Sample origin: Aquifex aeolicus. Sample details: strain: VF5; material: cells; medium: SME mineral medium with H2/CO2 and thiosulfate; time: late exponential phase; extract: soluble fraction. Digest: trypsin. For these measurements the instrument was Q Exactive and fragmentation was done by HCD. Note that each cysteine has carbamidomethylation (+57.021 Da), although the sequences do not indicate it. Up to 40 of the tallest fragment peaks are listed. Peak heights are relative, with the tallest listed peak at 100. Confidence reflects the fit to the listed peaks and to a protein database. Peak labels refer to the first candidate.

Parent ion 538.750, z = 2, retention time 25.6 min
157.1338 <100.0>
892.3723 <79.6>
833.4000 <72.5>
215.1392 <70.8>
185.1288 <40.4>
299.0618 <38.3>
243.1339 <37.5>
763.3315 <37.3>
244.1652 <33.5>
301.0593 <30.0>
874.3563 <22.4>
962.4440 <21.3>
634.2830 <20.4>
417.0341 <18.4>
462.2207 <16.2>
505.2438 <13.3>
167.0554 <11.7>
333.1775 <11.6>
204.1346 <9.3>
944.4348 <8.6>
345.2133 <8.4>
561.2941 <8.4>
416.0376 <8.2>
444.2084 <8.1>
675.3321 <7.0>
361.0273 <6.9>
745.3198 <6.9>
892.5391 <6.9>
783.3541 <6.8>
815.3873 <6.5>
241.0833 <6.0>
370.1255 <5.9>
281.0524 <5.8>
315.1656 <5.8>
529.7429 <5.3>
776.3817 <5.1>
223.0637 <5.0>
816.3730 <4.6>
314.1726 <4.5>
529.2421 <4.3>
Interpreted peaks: 157.1338 [a2], 892.3723 [y7], 185.1288 [b2], 763.3315 [y6], 244.1652 [y2], 874.3563 [y7-H2O], 634.2830 [y5], 505.2438 [y4], 345.2133 [y3], 745.3198 [y6-H2O], 529.7429 [parent-H2O 2+], 314.1726 [b3]
What it could be:
  ALEEECTPK, very high, 99%
PTMs: only the fixed ones
Elemental formula: C44H73N11O18S
Cleavages seen: 6 of 8
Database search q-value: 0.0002
Protein's organism: Aquifex aeolicus
Residues whose order the peaks leave open: A1-L2, P8-K9
Probably mixed in: LEGTNVEEGK [z=2] - 204.1346 [y2], 243.1339 [b2], 333.1775 [y3], 462.2207 [y4], 675.3321 [y6], 776.3817 [y7], 833.4000 [y8], 962.4440 [y9]